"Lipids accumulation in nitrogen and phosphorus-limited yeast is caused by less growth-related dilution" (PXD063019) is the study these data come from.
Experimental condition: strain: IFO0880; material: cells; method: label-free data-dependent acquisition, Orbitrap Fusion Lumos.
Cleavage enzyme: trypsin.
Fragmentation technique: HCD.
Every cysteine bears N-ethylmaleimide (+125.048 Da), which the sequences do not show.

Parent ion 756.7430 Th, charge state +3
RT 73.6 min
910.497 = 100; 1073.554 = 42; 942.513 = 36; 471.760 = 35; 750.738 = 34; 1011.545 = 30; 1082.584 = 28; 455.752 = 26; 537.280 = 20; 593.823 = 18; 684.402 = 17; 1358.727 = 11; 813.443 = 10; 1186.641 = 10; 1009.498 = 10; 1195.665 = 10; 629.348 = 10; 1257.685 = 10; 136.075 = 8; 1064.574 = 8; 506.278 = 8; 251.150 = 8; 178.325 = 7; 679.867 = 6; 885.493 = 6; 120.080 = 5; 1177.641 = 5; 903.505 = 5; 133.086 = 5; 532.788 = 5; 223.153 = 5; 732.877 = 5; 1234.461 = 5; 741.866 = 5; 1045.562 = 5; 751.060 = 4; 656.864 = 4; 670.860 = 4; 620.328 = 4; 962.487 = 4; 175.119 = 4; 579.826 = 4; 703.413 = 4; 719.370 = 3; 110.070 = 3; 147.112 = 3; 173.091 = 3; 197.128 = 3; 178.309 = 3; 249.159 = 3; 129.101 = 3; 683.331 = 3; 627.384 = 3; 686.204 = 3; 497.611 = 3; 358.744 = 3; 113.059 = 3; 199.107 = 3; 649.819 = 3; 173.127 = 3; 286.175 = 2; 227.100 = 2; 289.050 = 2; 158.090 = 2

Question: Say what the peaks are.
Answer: [(910.50, "y8"), (1073.55, "b10"), (942.51, "b9"), (471.76, "b9^2+"), (750.74, "precursor-H2O^3+"), (1011.55, "y9"), (1082.58, "y10"), (455.75, "y8^2+"), (537.28, "b10^2+"), (593.82, "b11^2+"), (684.40, "y6"), (1358.73, "b13"), (813.44, "y7"), (1186.64, "b11"), (1195.67, "y11"), (629.35, "b12^2+"), (1257.69, "b12"), (136.08, "Imm-Y"), (1064.57, "y10-H2O"), (506.28, "y9^2+"), (679.87, "b13^2+"), (885.49, "b8"), (532.79, "y10-H2O^2+"), (1045.56, "a10"), (751.06, "precursor-NH3^3+"), (670.86, "b13-H2O^2+"), (175.12, "y1"), (173.09, "internal AT"), (197.13, "internal PV"), (627.38, "y5"), (199.11, "internal TP"), (286.18, "internal LAT"), (227.10, "internal PE"), (158.09, "y1-NH3")]

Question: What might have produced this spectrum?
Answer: RPVIYAGQGMLATPEGPELLR 99%

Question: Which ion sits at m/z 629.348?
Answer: At m/z 629.348: b12^2+, corresponding to the first 12 residues (RPVIYAGQGMLA), charge 2+.

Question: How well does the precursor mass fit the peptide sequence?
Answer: The theoretical value, m/z 756.7438, yields a relative error of -1.1 ppm.